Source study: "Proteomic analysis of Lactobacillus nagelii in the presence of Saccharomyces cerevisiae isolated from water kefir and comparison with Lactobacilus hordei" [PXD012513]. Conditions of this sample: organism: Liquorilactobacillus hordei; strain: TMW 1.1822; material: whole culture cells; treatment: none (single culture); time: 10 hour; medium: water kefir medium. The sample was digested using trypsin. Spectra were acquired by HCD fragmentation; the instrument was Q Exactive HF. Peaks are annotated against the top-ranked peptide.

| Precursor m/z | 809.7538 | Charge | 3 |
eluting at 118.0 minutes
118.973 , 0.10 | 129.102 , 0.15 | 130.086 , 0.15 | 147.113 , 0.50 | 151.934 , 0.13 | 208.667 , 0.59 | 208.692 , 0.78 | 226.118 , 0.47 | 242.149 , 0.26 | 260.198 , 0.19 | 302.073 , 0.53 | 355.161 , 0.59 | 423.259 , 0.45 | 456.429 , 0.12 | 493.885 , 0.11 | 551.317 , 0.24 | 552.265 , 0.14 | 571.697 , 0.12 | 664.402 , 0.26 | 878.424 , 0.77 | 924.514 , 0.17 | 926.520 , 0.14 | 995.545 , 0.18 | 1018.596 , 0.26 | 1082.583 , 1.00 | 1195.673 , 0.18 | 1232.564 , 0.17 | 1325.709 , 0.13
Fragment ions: 147.113 y1 +K, 260.198 y2 +I, 423.259 y3 +Y, 551.317 y4 +Q, 664.402 y5 +L, 924.514 y7 +M(ox)I, 995.545 y8 +A, 1082.583 y9 +S, 1195.673 y10 +I, 242.149 b2 +IQ, 878.424 b7, 552.265 b9^2+ +PQ, 1232.564 b10 +E, 129.102 y1-H2O, 130.086 y1-NH3, 1018.596 y9-CH4SO, 226.118 PQ internal, 355.161 PQE internal
Interpretation: IQDKEYTPQEISAM(ox)ILQYIK
How sure: high, 99%
Also possible: n/a
PTMs: oxidation on M14; Matched intensity: 69%; Bond coverage: 12 of 19; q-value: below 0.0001; Neutral mass: 2426.240 Da